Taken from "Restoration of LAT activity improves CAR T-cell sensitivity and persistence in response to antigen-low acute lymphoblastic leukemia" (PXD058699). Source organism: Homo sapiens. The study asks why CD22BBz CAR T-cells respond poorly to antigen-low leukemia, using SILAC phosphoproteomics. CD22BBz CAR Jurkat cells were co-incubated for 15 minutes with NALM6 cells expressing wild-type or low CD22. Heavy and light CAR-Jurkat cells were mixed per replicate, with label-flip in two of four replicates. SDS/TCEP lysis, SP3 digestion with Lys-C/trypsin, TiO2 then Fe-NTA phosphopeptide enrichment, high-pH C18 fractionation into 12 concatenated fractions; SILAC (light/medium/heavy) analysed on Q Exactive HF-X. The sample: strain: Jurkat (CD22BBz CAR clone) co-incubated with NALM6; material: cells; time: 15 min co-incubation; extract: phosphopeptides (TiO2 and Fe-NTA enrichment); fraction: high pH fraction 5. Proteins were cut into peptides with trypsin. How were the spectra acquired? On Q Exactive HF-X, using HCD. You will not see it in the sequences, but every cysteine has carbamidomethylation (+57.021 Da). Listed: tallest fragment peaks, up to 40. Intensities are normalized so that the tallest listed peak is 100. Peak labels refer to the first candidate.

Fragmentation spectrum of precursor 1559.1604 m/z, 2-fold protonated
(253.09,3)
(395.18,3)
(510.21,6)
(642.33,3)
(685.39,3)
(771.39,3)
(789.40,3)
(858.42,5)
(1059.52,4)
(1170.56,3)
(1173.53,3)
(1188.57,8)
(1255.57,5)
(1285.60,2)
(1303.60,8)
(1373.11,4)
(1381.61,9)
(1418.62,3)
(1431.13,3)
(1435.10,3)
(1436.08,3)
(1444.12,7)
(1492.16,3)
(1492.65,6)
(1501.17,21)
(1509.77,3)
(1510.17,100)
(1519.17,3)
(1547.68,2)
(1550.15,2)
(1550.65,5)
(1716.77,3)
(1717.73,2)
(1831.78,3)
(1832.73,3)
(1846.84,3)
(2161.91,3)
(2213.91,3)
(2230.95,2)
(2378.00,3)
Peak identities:
685.39: y5
1059.52: y9
1188.57: y10 +E
1303.60: y11 +D
1418.62: y12 +D
1547.68: y13 +E
1846.84: y16 +GEI
2161.91: y19 +GEE
395.18: b3 +WAH
510.21: b4 +D
642.33: b5 +K[Label:2H(4)]
789.40: b6 +F
1170.56: y10-H2O
1285.60: y11-H2O
2230.95: y20-H3PO4
2378.00: y21-H3PO4
1255.57: y22-H3PO4++
1381.61: y24-H3PO4++
771.39: b6-H2O
858.42: b7-H3PO4
1173.53: b10-H3PO4
1716.77: b15-H3PO4
1831.78: b16-H3PO4
1435.10: b25-H3PO4++
1510.17: prec-H3PO4++
1550.15: prec-H2O++
1550.65: prec-NH3++
253.09: internal HD
Rank 1: WAHDK[Label:2H(4)]FS[Phospho]GEEGEIEDDESGTENR[Label:13C(6)]EEK[Label:2H(4)]
Estimated confidence: 99%
Modifications: a SILAC label on K5, phosphorylation on S7, a heavy SILAC label on R23 and a SILAC label on K26; Elemental formula: C119[13C]6H176[2H]8N35O56P; Precursor mass error: -0.2 ppm; Source protein: Thyroid hormone receptor-associated protein 3 (THRAP3, Q9Y2W1); Protein positions: 922-947; Organism: Homo sapiens; Neutral mass: 3116.306 Da